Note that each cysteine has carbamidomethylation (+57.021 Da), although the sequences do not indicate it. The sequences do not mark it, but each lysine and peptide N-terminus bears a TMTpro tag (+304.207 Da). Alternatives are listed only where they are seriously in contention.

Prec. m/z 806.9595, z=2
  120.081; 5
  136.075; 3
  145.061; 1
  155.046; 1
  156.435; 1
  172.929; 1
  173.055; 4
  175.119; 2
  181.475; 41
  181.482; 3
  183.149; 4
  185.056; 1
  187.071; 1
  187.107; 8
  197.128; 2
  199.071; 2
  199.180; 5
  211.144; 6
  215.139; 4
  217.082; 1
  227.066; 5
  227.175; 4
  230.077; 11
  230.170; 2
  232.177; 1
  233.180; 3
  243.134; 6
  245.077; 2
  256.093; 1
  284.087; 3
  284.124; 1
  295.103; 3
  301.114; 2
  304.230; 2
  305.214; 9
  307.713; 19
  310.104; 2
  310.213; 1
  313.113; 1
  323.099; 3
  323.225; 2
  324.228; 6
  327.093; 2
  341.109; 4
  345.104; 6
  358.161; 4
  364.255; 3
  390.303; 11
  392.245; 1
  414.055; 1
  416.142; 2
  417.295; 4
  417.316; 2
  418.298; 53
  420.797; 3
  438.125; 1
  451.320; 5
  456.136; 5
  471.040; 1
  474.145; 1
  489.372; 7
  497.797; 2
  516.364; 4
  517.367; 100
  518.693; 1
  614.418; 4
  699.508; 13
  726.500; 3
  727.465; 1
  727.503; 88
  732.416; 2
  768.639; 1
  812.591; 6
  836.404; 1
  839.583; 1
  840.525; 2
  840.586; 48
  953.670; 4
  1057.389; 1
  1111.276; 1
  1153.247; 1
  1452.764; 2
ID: LVPLLLEDGGDAP, probability 0.99
Mods: only the fixed ones | Intensity explained: 72% | Backbone bonds with an ion: 7 of 12 | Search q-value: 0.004
Peaks accounted for: b2 517.367 | b4 727.503 | b1 418.298 | b5 840.586 | a4 699.508 | a1 390.303 | internal DGG 230.077 | whole tag 305.214 | y2 187.107 | a2 489.372 | internal DGGD 345.104 | internal PL 211.144 | internal LE 243.134 | internal PLL 324.228 | a5 812.591 | internal LL-CO 199.180 | internal ED-H2O 227.066 | internal LED 358.161 | internal LL 227.175 | internal LE-CO 215.139 | internal PL-CO 183.149 | b6 953.670 | b3 614.418 | internal DG 173.055 | internal GGDA 301.114 | internal ED 245.077 | internal VP 197.128 | internal VPL 310.213 | y3-H2O 284.124 | internal ED-CO 217.082 | internal DG-CO 145.061 | internal DA 187.071

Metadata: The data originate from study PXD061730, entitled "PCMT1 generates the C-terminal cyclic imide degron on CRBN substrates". The study's record names Homo sapiens and Mus musculus. Urea lysis, reduction and alkylation, methanol-chloroform precipitation, Lys-C/trypsin digestion, TMTpro 16-plex labelling, high-pH reverse-phase fractionation into 20 pooled fractions, LC-MS/MS on an Orbitrap Eclipse. Sample conditions: run type: fraction series; material: hippocampus; tmt channels: wild type and Crbn knockout mice (4 each); fraction: 7. Protease: trypsin. Fragmentation was carried out by HCD, with Orbitrap Eclipse as the instrument.